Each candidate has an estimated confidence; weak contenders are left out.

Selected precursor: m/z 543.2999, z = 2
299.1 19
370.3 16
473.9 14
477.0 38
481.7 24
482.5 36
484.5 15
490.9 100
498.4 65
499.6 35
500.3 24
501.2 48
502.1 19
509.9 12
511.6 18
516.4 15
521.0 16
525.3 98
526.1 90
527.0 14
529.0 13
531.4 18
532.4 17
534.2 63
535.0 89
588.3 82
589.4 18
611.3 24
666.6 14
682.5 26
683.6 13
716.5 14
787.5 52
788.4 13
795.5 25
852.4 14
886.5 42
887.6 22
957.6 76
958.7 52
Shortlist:
  KAVAKPAEGGAS (very strong)
Formula: C46H80N14O16; Calculated mass: 1084.5877 Da; Bond coverage: 8 of 11; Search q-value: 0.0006; Neutral mass: 1084.585 Da; Residues whose order the peaks leave open: P6-A7, G10-S12
Matched peaks: 490.9 is b11^2 or y6; 588.3 is y7; 957.6 is y11; 498.4 is b5; 534.2 is p-H2O^2; 958.7 is y11 iso1; 787.5 is y9; 886.5 is y10; 795.5 is b8; 887.6 is y10 iso1; 299.1 is b3; 589.4 is y7 iso1; 370.3 is b4; 852.4 is b9; 716.5 is y8; 666.6 is b7; 788.4 is y9 iso1

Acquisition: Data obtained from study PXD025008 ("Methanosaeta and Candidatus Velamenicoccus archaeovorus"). Recorded for this sample: run type: fraction series; organism: Methanosaeta and Candidatus Velamenicoccus archaeovorus (enrichment culture); material: cells; medium: methanogenic medium with limonene as carbon source; fraction: gel slice 10. Proteolysis was carried out with trypsin. Run on LTQ Orbitrap Velos, fragmented with CID. Fragment tolerance: 0.5 m/z.